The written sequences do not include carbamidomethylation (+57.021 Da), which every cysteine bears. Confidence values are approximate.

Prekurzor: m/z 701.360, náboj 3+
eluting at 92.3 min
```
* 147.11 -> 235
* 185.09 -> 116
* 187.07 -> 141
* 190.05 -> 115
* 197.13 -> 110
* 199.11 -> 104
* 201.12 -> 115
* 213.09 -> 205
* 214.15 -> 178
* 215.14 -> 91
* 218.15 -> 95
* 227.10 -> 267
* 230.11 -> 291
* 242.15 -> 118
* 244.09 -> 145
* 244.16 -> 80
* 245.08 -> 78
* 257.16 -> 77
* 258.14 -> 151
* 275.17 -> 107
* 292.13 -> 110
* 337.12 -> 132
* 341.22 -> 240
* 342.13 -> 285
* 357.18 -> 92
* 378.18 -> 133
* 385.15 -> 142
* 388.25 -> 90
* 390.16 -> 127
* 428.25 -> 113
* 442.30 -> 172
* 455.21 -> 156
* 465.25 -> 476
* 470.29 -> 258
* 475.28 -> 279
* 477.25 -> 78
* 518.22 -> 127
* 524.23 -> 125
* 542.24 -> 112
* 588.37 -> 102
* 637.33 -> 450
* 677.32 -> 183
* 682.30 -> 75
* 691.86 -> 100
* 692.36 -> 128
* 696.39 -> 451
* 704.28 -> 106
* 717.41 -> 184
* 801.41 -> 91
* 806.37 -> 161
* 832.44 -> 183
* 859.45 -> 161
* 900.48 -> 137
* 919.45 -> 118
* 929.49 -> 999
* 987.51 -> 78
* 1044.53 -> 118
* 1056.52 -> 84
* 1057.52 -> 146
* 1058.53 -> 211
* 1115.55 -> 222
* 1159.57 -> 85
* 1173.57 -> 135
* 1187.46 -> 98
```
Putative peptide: KIDLPEYQGEPDEISIQK
Confidence in the match: 99%
Modifications: none | Formula: C93H148N22O33 | Calculated monoisotopic mass: 2101.0579 Da | Share of listed intensity explained: 65% | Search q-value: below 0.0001 | From protein: Inosine triphosphate pyrophosphatase (ITPA, A0A671UZR3) | Location: 40-57 | Observed mass: 2101.058 Da | Order not fixed by the main ion series: K1-L4, P5-E6
Annotation:
```
* 147.11 -> 235 (y1)
* 185.09 -> 116 (internal PD-CO)
* 187.07 -> 141 (internal GE)
* 190.05 -> 115 (unassigned)
* 197.13 -> 110 (unassigned)
* 199.11 -> 104 (internal PE-CO)
* 201.12 -> 115 (internal IS)
* 213.09 -> 205 (internal PD)
* 214.15 -> 178 (internal IQ-CO)
* 215.14 -> 91 (unassigned)
* 218.15 -> 95 (unassigned)
* 227.10 -> 267 (internal PE)
* 230.11 -> 291 (unassigned)
* 242.15 -> 118 (internal IQ)
* 244.09 -> 145 (unassigned)
* 244.16 -> 80 (unassigned)
* 245.08 -> 78 (internal DE)
* 257.16 -> 77 (y2-H2O)
* 258.14 -> 151 (y2-NH3)
* 275.17 -> 107 (y2)
* 292.13 -> 110 (internal YQ)
* 337.12 -> 132 (unassigned)
* 341.22 -> 240 (unassigned)
* 342.13 -> 285 (internal EPD)
* 357.18 -> 92 (unassigned)
* 378.18 -> 133 (unassigned)
* 385.15 -> 142 (unassigned)
* 388.25 -> 90 (y3)
* 390.16 -> 127 (internal PEY)
* 428.25 -> 113 (unassigned)
* 442.30 -> 172 (a4)
* 455.21 -> 156 (internal DLPE)
* 465.25 -> 476 (y8++)
* 470.29 -> 258 (b4)
* 475.28 -> 279 (y4)
* 477.25 -> 78 (unassigned)
* 518.22 -> 127 (internal PEYQ)
* 524.23 -> 125 (unassigned)
* 542.24 -> 112 (internal PDEIS)
* 588.37 -> 102 (y5)
* 637.33 -> 450 (unassigned)
* 677.32 -> 183 (unassigned)
* 682.30 -> 75 (unassigned)
* 691.86 -> 100 (unassigned)
* 692.36 -> 128 (unassigned)
* 696.39 -> 451 (b6)
* 704.28 -> 106 (internal PEYQGE)
* 717.41 -> 184 (y6)
* 801.41 -> 91 (unassigned)
* 806.37 -> 161 (unassigned)
* 832.44 -> 183 (y7)
* 859.45 -> 161 (b7)
* 900.48 -> 137 (unassigned)
* 919.45 -> 118 (unassigned)
* 929.49 -> 999 (y8)
* 987.51 -> 78 (b8)
* 1044.53 -> 118 (b9)
* 1056.52 -> 84 (unassigned)
* 1057.52 -> 146 (unassigned)
* 1058.53 -> 211 (y9)
* 1115.55 -> 222 (y10)
* 1159.57 -> 85 (unassigned)
* 1173.57 -> 135 (b10)
* 1187.46 -> 98 (unassigned)
```

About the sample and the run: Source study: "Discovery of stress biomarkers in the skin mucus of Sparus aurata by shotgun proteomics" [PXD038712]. The sample was taken from Sparus aurata. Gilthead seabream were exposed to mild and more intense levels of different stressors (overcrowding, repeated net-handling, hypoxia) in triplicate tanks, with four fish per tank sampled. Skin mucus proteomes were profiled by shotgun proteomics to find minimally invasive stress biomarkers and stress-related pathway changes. Conditions of this sample: material: skin mucus; treatment: hypoxia. Cleavage enzyme: trypsin. Analysis was carried out on Q Exactive.